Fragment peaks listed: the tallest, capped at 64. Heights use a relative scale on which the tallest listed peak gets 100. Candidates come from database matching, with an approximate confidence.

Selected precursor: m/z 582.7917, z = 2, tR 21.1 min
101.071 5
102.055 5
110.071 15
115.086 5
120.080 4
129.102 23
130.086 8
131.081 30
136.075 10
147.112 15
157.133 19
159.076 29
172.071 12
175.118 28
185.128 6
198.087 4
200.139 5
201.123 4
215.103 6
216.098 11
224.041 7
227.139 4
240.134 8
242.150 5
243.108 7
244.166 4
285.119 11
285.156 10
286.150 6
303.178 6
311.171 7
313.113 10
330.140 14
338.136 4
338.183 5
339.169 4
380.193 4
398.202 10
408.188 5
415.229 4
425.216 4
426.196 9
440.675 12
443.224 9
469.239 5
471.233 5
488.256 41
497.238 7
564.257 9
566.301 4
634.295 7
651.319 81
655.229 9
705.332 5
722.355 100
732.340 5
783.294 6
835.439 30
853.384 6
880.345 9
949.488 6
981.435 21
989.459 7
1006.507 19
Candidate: SAGNLAYGQQR
ID confidence: 99%
Runners-up: none
Modifications: none
Monoisotopic mass: 1163.5683 Da
Share of listed intensity explained: 67%
Cleavages seen: 8 of 10
Peak annotations: 101.071 -> imm. Q, 131.081 -> a2, 136.075 -> imm. Y, 157.133 -> int LA-CO, 159.076 -> b2, 172.071 -> int GN, 175.118 -> y1, 185.128 -> int LA, 198.087 -> b3-H2O, 216.098 -> b3, 243.108 -> int AGN, 285.156 -> int GNL, 286.150 -> y2-NH3, 303.178 -> y2, 313.113 -> b4-NH3, 330.140 -> b4, 415.229 -> a5, 425.216 -> b5-H2O, 426.196 -> b5-NH3, 443.224 -> b5, 471.233 -> y4-NH3, 488.256 -> y4, 497.238 -> b6-NH3, 634.295 -> y5-NH3, 651.319 -> y5, 705.332 -> y6-NH3, 722.355 -> y6, 835.439 -> y7, 949.488 -> y8, 1006.507 -> y9

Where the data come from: Protease: trypsin. The measurements were made on Q Exactive HF.